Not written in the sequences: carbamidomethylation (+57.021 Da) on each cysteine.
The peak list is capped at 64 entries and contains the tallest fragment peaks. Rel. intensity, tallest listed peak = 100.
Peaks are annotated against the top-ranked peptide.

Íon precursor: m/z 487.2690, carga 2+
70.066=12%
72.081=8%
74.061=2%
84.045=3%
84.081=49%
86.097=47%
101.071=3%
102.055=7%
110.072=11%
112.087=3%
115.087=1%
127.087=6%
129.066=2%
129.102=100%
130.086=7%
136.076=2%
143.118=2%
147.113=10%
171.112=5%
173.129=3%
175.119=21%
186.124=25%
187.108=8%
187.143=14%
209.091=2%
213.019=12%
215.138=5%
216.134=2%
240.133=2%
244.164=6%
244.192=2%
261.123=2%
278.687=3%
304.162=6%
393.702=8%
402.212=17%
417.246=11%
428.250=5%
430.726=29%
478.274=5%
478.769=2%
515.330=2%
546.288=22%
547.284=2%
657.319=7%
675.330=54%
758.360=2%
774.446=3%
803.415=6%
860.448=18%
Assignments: {"175.119": "y1", "304.162": "y2", "417.246": "y3", "546.288": "y4", "675.330": "y5", "402.212": "y6++", "860.448": "y7", "430.726": "y7++", "171.112": "b2", "428.250": "b4", "657.319": "y5-H2O", "393.702": "y6-NH3++", "143.118": "a2", "186.124": "int GK", "84.045": "Imm-E-H2O", "84.081": "Imm-K-NH3", "86.097": "Imm-L/I", "102.055": "Imm-E", "112.087": "Imm-R-NH3"}
Match: LGKEEIER (near certain, 99%)
Mods: none
Calculated mass: 972.5240 Da
Intensity explained: 58%
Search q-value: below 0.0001
Source protein: Mitochondrial-processing peptidase subunit beta (DPMN_120797, A0A9D4JT09)
Protein's organism: Dreissena polymorpha
Observed mass: 972.523 Da
Order not shown by the fragments: none

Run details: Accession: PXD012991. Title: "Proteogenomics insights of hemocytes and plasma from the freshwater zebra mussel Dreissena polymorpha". The sample comes from Dreissena polymorpha. The sample was digested using trypsin. Source instrument: Q Exactive.